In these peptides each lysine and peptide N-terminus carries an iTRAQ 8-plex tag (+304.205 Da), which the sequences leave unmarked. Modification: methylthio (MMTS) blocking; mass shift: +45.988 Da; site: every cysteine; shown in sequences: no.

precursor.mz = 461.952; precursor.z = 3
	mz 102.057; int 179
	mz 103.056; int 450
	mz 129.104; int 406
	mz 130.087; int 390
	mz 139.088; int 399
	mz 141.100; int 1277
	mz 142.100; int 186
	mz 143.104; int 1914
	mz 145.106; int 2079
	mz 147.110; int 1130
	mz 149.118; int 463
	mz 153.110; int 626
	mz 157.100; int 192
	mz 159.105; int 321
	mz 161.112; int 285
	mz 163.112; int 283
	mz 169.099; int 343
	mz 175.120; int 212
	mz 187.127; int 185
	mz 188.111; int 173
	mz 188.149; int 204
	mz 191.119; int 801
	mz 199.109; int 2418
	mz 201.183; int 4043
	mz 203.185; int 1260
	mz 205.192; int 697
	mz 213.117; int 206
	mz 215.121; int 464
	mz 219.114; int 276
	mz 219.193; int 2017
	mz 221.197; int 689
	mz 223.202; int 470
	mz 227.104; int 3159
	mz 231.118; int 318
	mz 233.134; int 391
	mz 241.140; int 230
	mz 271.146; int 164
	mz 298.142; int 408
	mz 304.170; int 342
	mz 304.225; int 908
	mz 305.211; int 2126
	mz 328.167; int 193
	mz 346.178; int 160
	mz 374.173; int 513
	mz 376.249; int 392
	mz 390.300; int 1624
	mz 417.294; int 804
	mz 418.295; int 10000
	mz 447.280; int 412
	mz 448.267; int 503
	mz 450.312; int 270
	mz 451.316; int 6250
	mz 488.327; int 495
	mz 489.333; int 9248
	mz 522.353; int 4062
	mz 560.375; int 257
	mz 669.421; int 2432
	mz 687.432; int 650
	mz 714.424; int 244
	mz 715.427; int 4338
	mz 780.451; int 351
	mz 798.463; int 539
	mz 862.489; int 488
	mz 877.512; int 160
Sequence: LAPEFAK - 0.99
Modifications: only the fixed ones
Theoretical neutral mass: 1382.8383 Da
Protein match: Peroxiredoxin-6 (PRDX6, P30041)
Organism: Homo sapiens
Precursor neutral mass: 1382.834 Da
Order not fixed by the main ion series: none
Peaks accounted for: 199.109 [int. PE-CO], 227.104 [int. PE], 305.211 [tag ion], 390.300 [a1], 418.295 [b1], 451.316 [y1], 489.333 [b2], 522.353 [y2], 669.421 [y3], 687.432 [a4], 715.427 [b4], 780.451 [y4-H2O], 798.463 [y4], 862.489 [b5], 877.512 [y5-H2O]

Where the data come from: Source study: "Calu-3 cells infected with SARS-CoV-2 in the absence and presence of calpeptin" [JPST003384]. The biological material was derived from Homo sapiens. Experimental condition: strain: Calu-3; material: cells. The enzyme used for digestion was trypsin. Acquisition was done on TripleTOF 5600.